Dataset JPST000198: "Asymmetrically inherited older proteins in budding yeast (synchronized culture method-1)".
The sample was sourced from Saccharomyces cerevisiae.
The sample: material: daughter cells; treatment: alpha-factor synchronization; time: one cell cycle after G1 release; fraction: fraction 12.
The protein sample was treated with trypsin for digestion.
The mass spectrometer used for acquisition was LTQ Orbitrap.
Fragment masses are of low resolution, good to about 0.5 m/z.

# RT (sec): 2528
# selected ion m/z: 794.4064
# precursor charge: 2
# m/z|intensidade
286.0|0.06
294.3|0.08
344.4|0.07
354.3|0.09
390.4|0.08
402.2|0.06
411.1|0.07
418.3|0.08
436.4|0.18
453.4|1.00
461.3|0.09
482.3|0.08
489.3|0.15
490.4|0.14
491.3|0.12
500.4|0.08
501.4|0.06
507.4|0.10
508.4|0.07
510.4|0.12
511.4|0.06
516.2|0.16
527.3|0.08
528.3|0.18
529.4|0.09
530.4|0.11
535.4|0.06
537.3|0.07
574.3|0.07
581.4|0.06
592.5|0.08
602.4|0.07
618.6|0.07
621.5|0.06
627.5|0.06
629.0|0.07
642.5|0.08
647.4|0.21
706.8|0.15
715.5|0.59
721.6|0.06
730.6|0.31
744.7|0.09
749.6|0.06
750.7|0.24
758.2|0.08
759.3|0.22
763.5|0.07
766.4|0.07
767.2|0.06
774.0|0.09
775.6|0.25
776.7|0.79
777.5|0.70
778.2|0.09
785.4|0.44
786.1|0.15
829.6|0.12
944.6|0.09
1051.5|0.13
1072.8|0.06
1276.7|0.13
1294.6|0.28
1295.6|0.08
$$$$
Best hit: ASPFLKDEYKDFK [99%]
Mods: none
Chemical formula: C75H110N16O22
Calculated mass: 1586.7981 Da
Mass error: +0.1 ppm
Matched intensity: 20%
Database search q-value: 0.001
Species: Saccharomyces cerevisiae
Observed mass: 1586.798 Da
Ion assignments: 537.3 (y4), 715.5 (y11²⁺), 516.2 (b5), 759.3 (b7), 1051.5 (b9), 1294.6 (b11), 785.4 (precursor-H2O²⁺), 1295.6 (b11 M+1)